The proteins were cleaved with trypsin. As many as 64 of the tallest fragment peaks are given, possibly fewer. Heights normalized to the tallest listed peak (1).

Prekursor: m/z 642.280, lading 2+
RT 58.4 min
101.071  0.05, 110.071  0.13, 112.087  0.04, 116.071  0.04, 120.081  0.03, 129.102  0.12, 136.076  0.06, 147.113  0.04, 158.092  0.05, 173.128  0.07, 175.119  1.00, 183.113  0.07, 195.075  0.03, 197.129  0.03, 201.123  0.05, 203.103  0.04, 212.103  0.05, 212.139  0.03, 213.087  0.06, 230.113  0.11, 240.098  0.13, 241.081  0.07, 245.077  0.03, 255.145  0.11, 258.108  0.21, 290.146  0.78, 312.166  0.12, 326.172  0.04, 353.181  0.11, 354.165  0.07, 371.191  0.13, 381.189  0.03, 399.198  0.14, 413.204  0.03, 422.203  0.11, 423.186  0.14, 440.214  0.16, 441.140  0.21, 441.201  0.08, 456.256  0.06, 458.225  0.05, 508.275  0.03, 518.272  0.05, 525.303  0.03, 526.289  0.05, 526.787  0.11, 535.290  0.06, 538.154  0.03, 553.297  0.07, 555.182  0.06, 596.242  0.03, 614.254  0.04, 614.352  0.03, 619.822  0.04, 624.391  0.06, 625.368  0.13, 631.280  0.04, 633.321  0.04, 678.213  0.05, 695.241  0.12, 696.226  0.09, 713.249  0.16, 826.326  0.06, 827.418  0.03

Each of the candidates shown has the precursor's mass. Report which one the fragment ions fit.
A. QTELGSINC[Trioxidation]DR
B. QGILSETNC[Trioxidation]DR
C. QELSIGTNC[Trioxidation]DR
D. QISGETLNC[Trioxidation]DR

Answer: C
The matched b and y ions number 5 for A, 4 for B, 9 for C and 4 for D.

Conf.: 90%
Explained peaks: 101.071 (a1), 112.087 (immonium R-NH3), 158.092 (y1-NH3), 173.128 (internal LS-CO), 175.119 (y1), 183.113 (internal LS-H2O), 201.123 (internal LS), 230.113 (a2), 240.098 (b2-H2O), 241.081 (b2-NH3), 258.108 (b2), 290.146 (y2), 353.181 (b3-H2O), 354.165 (b3-NH3), 371.191 (b3), 440.214 (b4-H2O), 441.140 (y3), 441.201 (b4-NH3), 458.225 (b4), 538.154 (y4-NH3), 553.297 (b5-H2O), 555.182 (y4), 695.241 (y6-H2O), 696.226 (y6-NH3), 713.249 (y6), 826.326 (y7)